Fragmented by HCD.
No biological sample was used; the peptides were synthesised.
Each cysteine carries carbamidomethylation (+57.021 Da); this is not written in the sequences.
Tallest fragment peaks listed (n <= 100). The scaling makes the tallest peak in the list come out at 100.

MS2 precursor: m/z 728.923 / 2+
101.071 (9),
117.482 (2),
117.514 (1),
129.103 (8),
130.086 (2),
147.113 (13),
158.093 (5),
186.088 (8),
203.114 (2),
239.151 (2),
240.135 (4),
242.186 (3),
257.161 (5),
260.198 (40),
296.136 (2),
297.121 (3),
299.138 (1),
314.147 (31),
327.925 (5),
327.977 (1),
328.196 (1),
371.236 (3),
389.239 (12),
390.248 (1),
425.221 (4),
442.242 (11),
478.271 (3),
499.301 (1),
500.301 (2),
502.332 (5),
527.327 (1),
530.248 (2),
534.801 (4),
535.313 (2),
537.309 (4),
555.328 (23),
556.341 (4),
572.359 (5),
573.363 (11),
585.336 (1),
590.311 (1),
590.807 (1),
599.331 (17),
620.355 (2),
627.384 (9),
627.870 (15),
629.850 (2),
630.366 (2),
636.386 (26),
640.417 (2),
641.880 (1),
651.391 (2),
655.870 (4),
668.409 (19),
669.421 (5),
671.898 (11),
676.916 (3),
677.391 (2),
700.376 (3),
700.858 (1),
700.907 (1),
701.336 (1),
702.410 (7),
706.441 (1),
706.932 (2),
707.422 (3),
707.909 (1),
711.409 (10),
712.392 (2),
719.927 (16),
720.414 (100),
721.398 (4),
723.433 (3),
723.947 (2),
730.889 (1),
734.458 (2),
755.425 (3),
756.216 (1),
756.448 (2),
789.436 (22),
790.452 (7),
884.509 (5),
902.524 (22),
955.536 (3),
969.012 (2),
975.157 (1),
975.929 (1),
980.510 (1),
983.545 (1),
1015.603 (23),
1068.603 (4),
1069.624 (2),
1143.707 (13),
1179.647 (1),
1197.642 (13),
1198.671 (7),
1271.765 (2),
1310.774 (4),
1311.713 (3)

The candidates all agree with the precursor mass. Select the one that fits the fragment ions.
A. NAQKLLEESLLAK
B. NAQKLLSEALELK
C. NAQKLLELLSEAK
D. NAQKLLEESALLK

The answer is B, NAQKLLSEALELK. Totals of matched b and y ions: 16 for A, 26 for B, 16 for C and 18 for D.

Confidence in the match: confident
Ions assigned:
101.071 → imm Q
129.103 → y1-H2O
130.086 → y1-NH3
147.113 → y1
158.093 → a2
186.088 → b2
242.186 → y2-H2O
257.161 → QK internal
260.198 → y2
296.136 → b3-H2O
297.121 → b3-NH3
314.147 → b3
371.236 → y3-H2O
389.239 → y3
425.221 → b4-NH3
442.242 → b4
478.271 → b9++
499.301 → y9-H2O++
502.332 → y4
534.801 → b10++
537.309 → b5-H2O
555.328 → b5
556.341 → y5-NH3
572.359 → y10++
573.363 → y5
590.807 → b11-NH3++
599.331 → b11++
627.384 → y11-H2O++
627.870 → y11-NH3++
636.386 → y11++
640.417 → a6
651.391 → b6-NH3
655.870 → b12++
668.409 → b6
671.898 → y12++
702.410 → y6
719.927 → parent-H2O++
720.414 → parent-NH3++
789.436 → y7
884.509 → y8-H2O
902.524 → y8
955.536 → b9
1015.603 → y9
1068.603 → b10
1143.707 → y10
1179.647 → b11-H2O
1197.642 → b11
1271.765 → y11